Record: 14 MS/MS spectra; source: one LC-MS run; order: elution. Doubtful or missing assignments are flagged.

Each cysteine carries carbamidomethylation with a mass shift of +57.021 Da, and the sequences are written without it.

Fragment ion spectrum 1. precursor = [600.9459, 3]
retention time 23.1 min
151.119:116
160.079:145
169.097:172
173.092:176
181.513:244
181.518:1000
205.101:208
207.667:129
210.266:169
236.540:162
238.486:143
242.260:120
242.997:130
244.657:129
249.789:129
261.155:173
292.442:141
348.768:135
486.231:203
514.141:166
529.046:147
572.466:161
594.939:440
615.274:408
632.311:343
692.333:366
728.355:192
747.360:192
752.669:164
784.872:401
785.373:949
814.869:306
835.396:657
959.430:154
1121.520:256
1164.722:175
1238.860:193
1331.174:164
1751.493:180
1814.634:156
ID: MTNAYVDKMTQEQGGK (fairly confident)
Calculated monoisotopic mass: 1799.8182 Da; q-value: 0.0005; Source protein: Uncharacterized protein (CHLRE_10g450450v5, A0A2K3DB52); Neutral mass: 1799.816 Da
Assigned peaks:
151.119:116 unassigned
160.079:145 unassigned
169.097:172 unassigned
173.092:176 unassigned
181.513:244 unassigned
181.518:1000 unassigned
205.101:208 a2
207.667:129 unassigned
210.266:169 unassigned
236.540:162 unassigned
238.486:143 unassigned
242.260:120 unassigned
242.997:130 unassigned
244.657:129 unassigned
249.789:129 unassigned
261.155:173 y3
292.442:141 unassigned
348.768:135 unassigned
486.231:203 unassigned
514.141:166 unassigned
529.046:147 unassigned
572.466:161 unassigned
594.939:440 precursor-H2O^3
615.274:408 unassigned
632.311:343 unassigned
692.333:366 y12^2
728.355:192 unassigned
747.360:192 y7
752.669:164 unassigned
784.872:401 y14^2
785.373:949 unassigned
814.869:306 unassigned
835.396:657 y15^2
959.430:154 unassigned
1121.520:256 y10
1164.722:175 unassigned
1238.860:193 unassigned
1331.174:164 unassigned
1751.493:180 unassigned
1814.634:156 unassigned

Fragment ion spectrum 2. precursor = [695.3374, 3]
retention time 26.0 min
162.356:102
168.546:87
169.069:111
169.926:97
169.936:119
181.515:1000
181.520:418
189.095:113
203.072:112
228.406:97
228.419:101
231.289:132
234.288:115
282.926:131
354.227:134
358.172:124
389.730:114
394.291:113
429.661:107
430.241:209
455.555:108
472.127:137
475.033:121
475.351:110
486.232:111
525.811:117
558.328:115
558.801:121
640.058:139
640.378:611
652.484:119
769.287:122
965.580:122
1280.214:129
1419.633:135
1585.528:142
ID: ASAGAAGGGGTAAAADESAPLPASR (tentative)
Neutral mass: 2082.990 Da
Assigned peaks:
162.356:102 unassigned
168.546:87 unassigned
169.069:111 unassigned
169.926:97 unassigned
169.936:119 unassigned
181.515:1000 unassigned
181.520:418 unassigned
189.095:113 unassigned
203.072:112 unassigned
228.406:97 unassigned
228.419:101 unassigned
231.289:132 unassigned
234.288:115 unassigned
282.926:131 unassigned
354.227:134 unassigned
358.172:124 b5
389.730:114 unassigned
394.291:113 unassigned
429.661:107 unassigned
430.241:209 y4
455.555:108 unassigned
472.127:137 unassigned
475.033:121 unassigned
475.351:110 unassigned
486.232:111 b7
525.811:117 unassigned
558.328:115 unassigned
558.801:121 unassigned
640.058:139 unassigned
640.378:611 y6
652.484:119 unassigned
769.287:122 unassigned
965.580:122 unassigned
1280.214:129 unassigned
1419.633:135 unassigned
1585.528:142 unassigned

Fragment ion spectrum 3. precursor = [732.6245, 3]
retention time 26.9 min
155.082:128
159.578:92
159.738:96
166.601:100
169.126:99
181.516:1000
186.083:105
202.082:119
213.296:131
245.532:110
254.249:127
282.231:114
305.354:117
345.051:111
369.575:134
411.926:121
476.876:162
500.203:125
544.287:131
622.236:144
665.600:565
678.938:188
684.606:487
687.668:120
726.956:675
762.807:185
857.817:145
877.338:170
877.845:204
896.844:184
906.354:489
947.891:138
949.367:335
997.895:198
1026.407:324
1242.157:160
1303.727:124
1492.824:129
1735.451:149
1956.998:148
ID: SGGPSGGGDSHEDEDLADHDEL (fairly confident)
Calculated monoisotopic mass: 2194.8523 Da; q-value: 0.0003; Source protein: Uncharacterized protein (CHLRE_02g080600v5, A0A2K3E0I1); Neutral mass: 2194.852 Da
Assigned peaks:
155.082:128 unassigned
159.578:92 unassigned
159.738:96 unassigned
166.601:100 unassigned
169.126:99 unassigned
181.516:1000 unassigned
186.083:105 unassigned
202.082:119 b3
213.296:131 unassigned
245.532:110 unassigned
254.249:127 unassigned
282.231:114 unassigned
305.354:117 unassigned
345.051:111 unassigned
369.575:134 unassigned
411.926:121 unassigned
476.876:162 unassigned
500.203:125 unassigned
544.287:131 unassigned
622.236:144 unassigned
665.600:565 y19^3
678.938:188 unassigned
684.606:487 y20^3
687.668:120 unassigned
726.956:675 precursor-NH3^3
762.807:185 y13^2
857.817:145 unassigned
877.338:170 y16^2
877.845:204 y16^2 M+1
896.844:184 y17-H2O^2
906.354:489 unassigned
947.891:138 unassigned
949.367:335 y18^2
997.895:198 y19^2
1026.407:324 y20^2
1242.157:160 unassigned
1303.727:124 unassigned
1492.824:129 unassigned
1735.451:149 unassigned
1956.998:148 unassigned

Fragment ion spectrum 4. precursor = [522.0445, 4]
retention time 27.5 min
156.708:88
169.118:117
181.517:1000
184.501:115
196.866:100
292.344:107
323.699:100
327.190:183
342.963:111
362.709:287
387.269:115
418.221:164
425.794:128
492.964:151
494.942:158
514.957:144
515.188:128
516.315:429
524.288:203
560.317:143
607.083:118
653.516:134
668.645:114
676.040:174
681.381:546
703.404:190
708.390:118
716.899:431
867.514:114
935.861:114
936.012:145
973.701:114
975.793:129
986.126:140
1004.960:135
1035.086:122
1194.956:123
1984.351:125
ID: RPLEERPQLIEAHEVLR (fairly confident)
Calculated monoisotopic mass: 2084.1491 Da; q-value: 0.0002; Source protein: Protein kinase domain-containing protein (CHLRE_16g649000v5, A0A2K3CSP3); Neutral mass: 2084.149 Da
Assigned peaks:
156.708:88 unassigned
169.118:117 unassigned
181.517:1000 unassigned
184.501:115 unassigned
196.866:100 unassigned
292.344:107 unassigned
323.699:100 unassigned
327.190:183 y5^2
342.963:111 unassigned
362.709:287 y6^2
387.269:115 y3
418.221:164 y7-H2O^2
425.794:128 unassigned
492.964:151 unassigned
494.942:158 unassigned
514.957:144 unassigned
515.188:128 unassigned
516.315:429 y4
524.288:203 unassigned
560.317:143 b9^2
607.083:118 unassigned
653.516:134 unassigned
668.645:114 unassigned
676.040:174 unassigned
681.381:546 b11^2
703.404:190 unassigned
708.390:118 b12-NH3^2
716.899:431 b12^2
867.514:114 unassigned
935.861:114 unassigned
936.012:145 unassigned
973.701:114 unassigned
975.793:129 unassigned
986.126:140 unassigned
1004.960:135 unassigned
1035.086:122 unassigned
1194.956:123 unassigned
1984.351:125 unassigned

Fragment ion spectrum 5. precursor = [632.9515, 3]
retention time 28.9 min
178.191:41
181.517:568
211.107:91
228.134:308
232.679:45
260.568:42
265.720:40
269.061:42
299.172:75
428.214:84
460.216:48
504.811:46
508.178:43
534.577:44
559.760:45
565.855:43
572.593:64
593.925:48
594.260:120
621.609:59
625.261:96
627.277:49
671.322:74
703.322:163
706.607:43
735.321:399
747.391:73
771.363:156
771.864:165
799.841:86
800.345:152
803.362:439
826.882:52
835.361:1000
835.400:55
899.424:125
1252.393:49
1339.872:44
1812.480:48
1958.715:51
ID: VQAEPM[Oxidation]REDSITDM[Oxidation]SR (fairly confident)
Calculated monoisotopic mass: 1895.8353 Da; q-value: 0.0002; Source protein: Calcium-dependent protein kinase (CHLRE_19g750597v5, A0A2K3CND8); Neutral mass: 1895.833 Da
Assigned peaks:
178.191:41 unassigned
181.517:568 unassigned
211.107:91 b2-NH3
228.134:308 b2
232.679:45 unassigned
260.568:42 unassigned
265.720:40 unassigned
269.061:42 unassigned
299.172:75 b3
428.214:84 b4
460.216:48 y4-CH4SO
504.811:46 unassigned
508.178:43 unassigned
534.577:44 unassigned
559.760:45 unassigned
565.855:43 unassigned
572.593:64 unassigned
593.925:48 unassigned
594.260:120 unassigned
621.609:59 unassigned
625.261:96 y5
627.277:49 precursor-NH3^3
671.322:74 unassigned
703.322:163 y12-CH4SO^2
706.607:43 unassigned
735.321:399 y12^2
747.391:73 unassigned
771.363:156 unassigned
771.864:165 unassigned
799.841:86 y13^2
800.345:152 y13^2 M+1
803.362:439 y14-CH4SO^2
826.882:52 unassigned
835.361:1000 y14^2
835.400:55 unassigned
899.424:125 unassigned
1252.393:49 unassigned
1339.872:44 unassigned
1812.480:48 unassigned
1958.715:51 unassigned

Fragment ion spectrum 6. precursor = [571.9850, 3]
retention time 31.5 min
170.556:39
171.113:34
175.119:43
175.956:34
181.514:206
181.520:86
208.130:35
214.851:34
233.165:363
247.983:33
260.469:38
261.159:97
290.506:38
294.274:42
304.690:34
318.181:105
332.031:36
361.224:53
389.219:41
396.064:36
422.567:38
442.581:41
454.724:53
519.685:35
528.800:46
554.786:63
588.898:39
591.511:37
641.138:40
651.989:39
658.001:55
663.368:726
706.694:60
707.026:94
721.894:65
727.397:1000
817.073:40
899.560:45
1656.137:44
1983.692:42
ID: FIGAPTAGPSGSVQLRR (fairly confident)
Calculated monoisotopic mass: 1712.9322 Da; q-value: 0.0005; Source protein: Uncharacterized protein (CHLRE_01g040600v5, A0A2K3E7E5); Neutral mass: 1712.933 Da
Assigned peaks:
170.556:39 unassigned
171.113:34 int IG
175.119:43 y1
175.956:34 unassigned
181.514:206 unassigned
181.520:86 unassigned
208.130:35 unassigned
214.851:34 unassigned
233.165:363 a2
247.983:33 unassigned
260.469:38 unassigned
261.159:97 b2
290.506:38 unassigned
294.274:42 unassigned
304.690:34 unassigned
318.181:105 b3
332.031:36 unassigned
361.224:53 a4
389.219:41 b4
396.064:36 unassigned
422.567:38 unassigned
442.581:41 unassigned
454.724:53 unassigned
519.685:35 unassigned
528.800:46 y10^2
554.786:63 unassigned
588.898:39 unassigned
591.511:37 unassigned
641.138:40 unassigned
651.989:39 unassigned
658.001:55 unassigned
663.368:726 y13^2
706.694:60 unassigned
707.026:94 unassigned
721.894:65 unassigned
727.397:1000 y15^2
817.073:40 unassigned
899.560:45 unassigned
1656.137:44 unassigned
1983.692:42 unassigned

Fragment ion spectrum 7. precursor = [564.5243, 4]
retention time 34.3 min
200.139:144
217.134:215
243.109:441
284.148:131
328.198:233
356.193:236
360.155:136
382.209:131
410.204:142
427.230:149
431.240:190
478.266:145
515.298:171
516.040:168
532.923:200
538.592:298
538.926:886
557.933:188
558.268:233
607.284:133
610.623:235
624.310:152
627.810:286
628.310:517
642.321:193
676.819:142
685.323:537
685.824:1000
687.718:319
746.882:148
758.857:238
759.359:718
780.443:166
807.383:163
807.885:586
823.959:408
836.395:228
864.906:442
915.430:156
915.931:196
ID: AGNLATGGPFDGASTYKTDFHK (fairly confident)
Calculated monoisotopic mass: 2254.0655 Da; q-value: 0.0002; Source protein: Uncharacterized protein (CHLRE_06g278194v5, A8J907); Neutral mass: 2254.068 Da
Assigned peaks:
200.139:144 unassigned
217.134:215 unassigned
243.109:441 b3
284.148:131 unassigned
328.198:233 a4
356.193:236 b4
360.155:136 int PFD
382.209:131 unassigned
410.204:142 b5-NH3
427.230:149 b5
431.240:190 y3
478.266:145 unassigned
515.298:171 unassigned
516.040:168 unassigned
532.923:200 unassigned
538.592:298 y14^3
538.926:886 unassigned
557.933:188 unassigned
558.268:233 unassigned
607.284:133 unassigned
610.623:235 unassigned
624.310:152 b8-H2O
627.810:286 y11^2
628.310:517 unassigned
642.321:193 b8
676.819:142 unassigned
685.323:537 y12^2
685.824:1000 unassigned
687.718:319 unassigned
746.882:148 unassigned
758.857:238 y13^2
759.359:718 unassigned
780.443:166 unassigned
807.383:163 y14^2
807.885:586 unassigned
823.959:408 unassigned
836.395:228 unassigned
864.906:442 unassigned
915.430:156 unassigned
915.931:196 unassigned

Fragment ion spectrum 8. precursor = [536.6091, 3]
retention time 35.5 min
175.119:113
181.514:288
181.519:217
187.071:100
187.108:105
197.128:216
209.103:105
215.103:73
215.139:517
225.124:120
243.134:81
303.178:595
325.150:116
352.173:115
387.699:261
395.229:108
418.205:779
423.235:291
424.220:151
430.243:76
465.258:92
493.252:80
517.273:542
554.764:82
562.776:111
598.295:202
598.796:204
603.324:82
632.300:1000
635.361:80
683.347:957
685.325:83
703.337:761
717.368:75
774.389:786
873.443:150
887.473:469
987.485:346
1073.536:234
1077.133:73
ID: ELGLAHNGLADVDGAR (confident)
Calculated monoisotopic mass: 1606.8063 Da; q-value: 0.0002; Source protein: Uncharacterized protein (CHLRE_10g439750v5, A0A2K3DAE9); Neutral mass: 1606.805 Da
Assigned peaks:
175.119:113 y1
181.514:288 unassigned
181.519:217 unassigned
187.071:100 int AD
187.108:105 int DV-CO
197.128:216 unassigned
209.103:105 int AH
215.103:73 int DV
215.139:517 a2
225.124:120 b2-H2O
243.134:81 b2
303.178:595 y3
325.150:116 unassigned
352.173:115 y7^2
387.699:261 b8-H2O^2
395.229:108 b4-H2O
418.205:779 y4
423.235:291 unassigned
424.220:151 unassigned
430.243:76 unassigned
465.258:92 unassigned
493.252:80 unassigned
517.273:542 y5
554.764:82 unassigned
562.776:111 y11^2
598.295:202 y12^2
598.796:204 y12^2 M+1
603.324:82 b6-H2O
632.300:1000 y6
635.361:80 unassigned
683.347:957 y14^2
685.325:83 y7-H2O
703.337:761 y7
717.368:75 unassigned
774.389:786 b8-H2O
873.443:150 y9
887.473:469 b9-H2O
987.485:346 y10
1073.536:234 b11-H2O
1077.133:73 unassigned

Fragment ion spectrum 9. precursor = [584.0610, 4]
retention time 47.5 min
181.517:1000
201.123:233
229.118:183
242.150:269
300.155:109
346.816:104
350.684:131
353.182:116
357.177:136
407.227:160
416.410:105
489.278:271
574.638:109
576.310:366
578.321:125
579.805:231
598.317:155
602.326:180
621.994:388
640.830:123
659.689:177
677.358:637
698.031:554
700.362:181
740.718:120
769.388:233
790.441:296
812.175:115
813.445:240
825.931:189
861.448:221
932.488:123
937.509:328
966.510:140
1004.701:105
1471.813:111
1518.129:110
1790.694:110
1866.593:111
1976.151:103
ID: LQDLAAALEGKADAGAVHDLQAR (fairly confident)
Calculated monoisotopic mass: 2332.2135 Da; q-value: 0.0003; Source protein: Uncharacterized protein (CHLRE_03g161550v5, A8IFZ1); Neutral mass: 2332.215 Da
Assigned peaks:
181.517:1000 unassigned
201.123:233 unassigned
229.118:183 unassigned
242.150:269 b2
300.155:109 int DLA
346.816:104 unassigned
350.684:131 unassigned
353.182:116 unassigned
357.177:136 b3
407.227:160 unassigned
416.410:105 unassigned
489.278:271 unassigned
574.638:109 y17^3
576.310:366 unassigned
578.321:125 unassigned
579.805:231 precursor-NH3^4
598.317:155 y18^3
602.326:180 y5
621.994:388 y19^3
640.830:123 unassigned
659.689:177 y20^3
677.358:637 unassigned
698.031:554 y21^3
700.362:181 unassigned
740.718:120 y22^3
769.388:233 y15^2
790.441:296 unassigned
812.175:115 unassigned
813.445:240 unassigned
825.931:189 y16^2
861.448:221 y17^2
932.488:123 y19^2
937.509:328 unassigned
966.510:140 y9
1004.701:105 unassigned
1471.813:111 unassigned
1518.129:110 unassigned
1790.694:110 unassigned
1866.593:111 unassigned
1976.151:103 unassigned

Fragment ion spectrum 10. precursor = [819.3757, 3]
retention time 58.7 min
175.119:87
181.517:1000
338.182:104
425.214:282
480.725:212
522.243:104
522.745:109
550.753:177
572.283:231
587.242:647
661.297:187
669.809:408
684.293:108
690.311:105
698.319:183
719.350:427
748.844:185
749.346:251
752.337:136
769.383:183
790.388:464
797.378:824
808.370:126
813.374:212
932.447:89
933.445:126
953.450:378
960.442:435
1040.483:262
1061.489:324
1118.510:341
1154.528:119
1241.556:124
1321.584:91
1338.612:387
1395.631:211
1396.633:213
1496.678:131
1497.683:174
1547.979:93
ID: ARDEDPLYTGPSNSYAFFSYR (confident)
Calculated monoisotopic mass: 2455.1081 Da; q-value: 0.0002; Neutral mass: 2455.105 Da
Assigned peaks:
175.119:87 y1
181.517:1000 unassigned
338.182:104 y2
425.214:282 y3
480.725:212 b8^2
522.243:104 b9-H2O^2
522.745:109 b9-H2O^2 M+1
550.753:177 b10-H2O^2
572.283:231 y4
587.242:647 b5
661.297:187 y11-NH3^2
669.809:408 y11^2
684.293:108 b6
690.311:105 unassigned
698.319:183 y12^2
719.350:427 y5
748.844:185 y13^2
749.346:251 y13^2 M+1
752.337:136 b14^2
769.383:183 a7
790.388:464 y6
797.378:824 b7
808.370:126 unassigned
813.374:212 precursor-H2O^3
932.447:89 a8
933.445:126 unassigned
953.450:378 y7
960.442:435 b8
1040.483:262 y8
1061.489:324 b9
1118.510:341 b10
1154.528:119 y9
1241.556:124 y10
1321.584:91 y11-NH3
1338.612:387 y11
1395.631:211 y12
1396.633:213 y12 M+1
1496.678:131 y13
1497.683:174 y13 M+1
1547.979:93 unassigned

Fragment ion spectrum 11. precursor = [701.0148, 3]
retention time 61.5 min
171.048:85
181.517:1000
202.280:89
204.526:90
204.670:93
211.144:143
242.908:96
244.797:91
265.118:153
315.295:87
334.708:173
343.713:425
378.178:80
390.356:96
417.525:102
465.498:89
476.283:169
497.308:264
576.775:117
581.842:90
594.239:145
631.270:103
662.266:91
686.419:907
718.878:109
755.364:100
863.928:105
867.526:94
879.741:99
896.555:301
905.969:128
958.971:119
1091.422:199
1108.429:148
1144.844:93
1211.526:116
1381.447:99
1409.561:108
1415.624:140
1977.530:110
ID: EYYDYKDMPPLPLTVTR (fairly confident)
Calculated monoisotopic mass: 2100.0238 Da; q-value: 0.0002; Source protein: Uncharacterized protein (CHLRE_05g241100v5, A0A2K3DT80); Neutral mass: 2100.023 Da
Assigned peaks:
171.048:85 unassigned
181.517:1000 unassigned
202.280:89 unassigned
204.526:90 unassigned
204.670:93 unassigned
211.144:143 int PL
242.908:96 unassigned
244.797:91 unassigned
265.118:153 a2
315.295:87 unassigned
334.708:173 y6-H2O^2
343.713:425 y6^2
378.178:80 unassigned
390.356:96 unassigned
417.525:102 unassigned
465.498:89 unassigned
476.283:169 y4
497.308:264 y9^2
576.775:117 unassigned
581.842:90 unassigned
594.239:145 b9-H2O^2
631.270:103 unassigned
662.266:91 unassigned
686.419:907 y6
718.878:109 unassigned
755.364:100 unassigned
863.928:105 unassigned
867.526:94 unassigned
879.741:99 unassigned
896.555:301 y8
905.969:128 unassigned
958.971:119 unassigned
1091.422:199 unassigned
1108.429:148 b8
1144.844:93 unassigned
1211.526:116 unassigned
1381.447:99 unassigned
1409.561:108 unassigned
1415.624:140 b11
1977.530:110 unassigned

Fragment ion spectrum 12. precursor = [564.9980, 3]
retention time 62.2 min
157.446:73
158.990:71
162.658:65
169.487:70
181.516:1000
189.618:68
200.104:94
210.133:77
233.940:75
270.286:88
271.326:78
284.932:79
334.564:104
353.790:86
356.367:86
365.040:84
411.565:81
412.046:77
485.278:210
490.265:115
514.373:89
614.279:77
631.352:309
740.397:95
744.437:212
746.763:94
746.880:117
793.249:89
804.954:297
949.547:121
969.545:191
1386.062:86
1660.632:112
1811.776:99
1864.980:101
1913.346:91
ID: AGALLGLQPQLGGALGTR (tentative)
Neutral mass: 1691.972 Da
Assigned peaks:
157.446:73 unassigned
158.990:71 unassigned
162.658:65 unassigned
169.487:70 unassigned
181.516:1000 unassigned
189.618:68 unassigned
200.104:94 b3
210.133:77 unassigned
233.940:75 unassigned
270.286:88 unassigned
271.326:78 unassigned
284.932:79 unassigned
334.564:104 unassigned
353.790:86 unassigned
356.367:86 unassigned
365.040:84 unassigned
411.565:81 unassigned
412.046:77 unassigned
485.278:210 y10^2
490.265:115 unassigned
514.373:89 unassigned
614.279:77 unassigned
631.352:309 y7
740.397:95 unassigned
744.437:212 y8
746.763:94 unassigned
746.880:117 unassigned
793.249:89 unassigned
804.954:297 unassigned
949.547:121 b10
969.545:191 y10
1386.062:86 unassigned
1660.632:112 unassigned
1811.776:99 unassigned
1864.980:101 unassigned
1913.346:91 unassigned

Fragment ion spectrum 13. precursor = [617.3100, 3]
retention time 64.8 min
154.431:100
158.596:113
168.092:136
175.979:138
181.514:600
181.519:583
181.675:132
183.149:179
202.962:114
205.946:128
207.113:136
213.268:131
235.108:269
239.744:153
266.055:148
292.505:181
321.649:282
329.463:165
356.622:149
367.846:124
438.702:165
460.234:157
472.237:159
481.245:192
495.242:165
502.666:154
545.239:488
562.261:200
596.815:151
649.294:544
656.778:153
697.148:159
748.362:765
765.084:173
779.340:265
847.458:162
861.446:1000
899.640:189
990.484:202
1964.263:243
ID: FSPMTTNPIIVSGGWDK (fairly confident)
Calculated monoisotopic mass: 1848.9080 Da; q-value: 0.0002; Neutral mass: 1848.908 Da
Assigned peaks:
154.431:100 unassigned
158.596:113 unassigned
168.092:136 unassigned
175.979:138 unassigned
181.514:600 unassigned
181.519:583 unassigned
181.675:132 unassigned
183.149:179 unassigned
202.962:114 unassigned
205.946:128 unassigned
207.113:136 a2
213.268:131 unassigned
235.108:269 b2
239.744:153 unassigned
266.055:148 unassigned
292.505:181 unassigned
321.649:282 unassigned
329.463:165 unassigned
356.622:149 unassigned
367.846:124 unassigned
438.702:165 unassigned
460.234:157 unassigned
472.237:159 unassigned
481.245:192 unassigned
495.242:165 unassigned
502.666:154 unassigned
545.239:488 y5-NH3
562.261:200 y5
596.815:151 unassigned
649.294:544 y6
656.778:153 unassigned
697.148:159 unassigned
748.362:765 y7
765.084:173 unassigned
779.340:265 b7
847.458:162 unassigned
861.446:1000 y8
899.640:189 unassigned
990.484:202 unassigned
1964.263:243 unassigned

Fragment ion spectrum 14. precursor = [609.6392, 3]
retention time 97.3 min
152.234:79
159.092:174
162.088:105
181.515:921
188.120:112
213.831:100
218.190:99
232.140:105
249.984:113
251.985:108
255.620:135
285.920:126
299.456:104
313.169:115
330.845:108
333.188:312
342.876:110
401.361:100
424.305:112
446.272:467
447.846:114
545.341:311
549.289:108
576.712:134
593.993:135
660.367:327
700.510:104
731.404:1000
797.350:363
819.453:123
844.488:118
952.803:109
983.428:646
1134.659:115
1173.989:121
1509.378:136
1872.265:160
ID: LPENPMDWIADVITGR (confident)
Calculated monoisotopic mass: 1825.9033 Da; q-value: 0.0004; Source protein: Uncharacterized protein (CHLRE_13g570200v5, A0A2K3CZL6); Neutral mass: 1825.896 Da
Assigned peaks:
152.234:79 unassigned
159.092:174 Imm-W
162.088:105 unassigned
181.515:921 unassigned
188.120:112 unassigned
213.831:100 unassigned
218.190:99 unassigned
232.140:105 y2
249.984:113 unassigned
251.985:108 unassigned
255.620:135 unassigned
285.920:126 unassigned
299.456:104 unassigned
313.169:115 unassigned
330.845:108 unassigned
333.188:312 y3
342.876:110 unassigned
401.361:100 unassigned
424.305:112 unassigned
446.272:467 y4
447.846:114 unassigned
545.341:311 y5
549.289:108 unassigned
576.712:134 unassigned
593.993:135 unassigned
660.367:327 y6
700.510:104 unassigned
731.404:1000 y7
797.350:363 b7
819.453:123 unassigned
844.488:118 y8
952.803:109 unassigned
983.428:646 b8
1134.659:115 unassigned
1173.989:121 unassigned
1509.378:136 unassigned
1872.265:160 unassigned

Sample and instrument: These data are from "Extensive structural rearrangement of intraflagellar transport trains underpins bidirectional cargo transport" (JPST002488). The sample was prepared from Chlamydomonas reinhardtii. Recorded for this sample: strain: CC-4422 (dhc1b-3, mt+); genotype: dhc1b-3 temperature-sensitive dynein-2 heavy chain mutant; material: cilia; treatment: 34 °C for 10 hours, in situ DSSO cross-linking; medium: Tris-acetate-phosphate (TAP); extract: DSSO cross-linked peptides, size exclusion chromatography fraction; fraction: SEC C4. Proteins were subjected to digestion with trypsin. Instrument: Orbitrap Eclipse.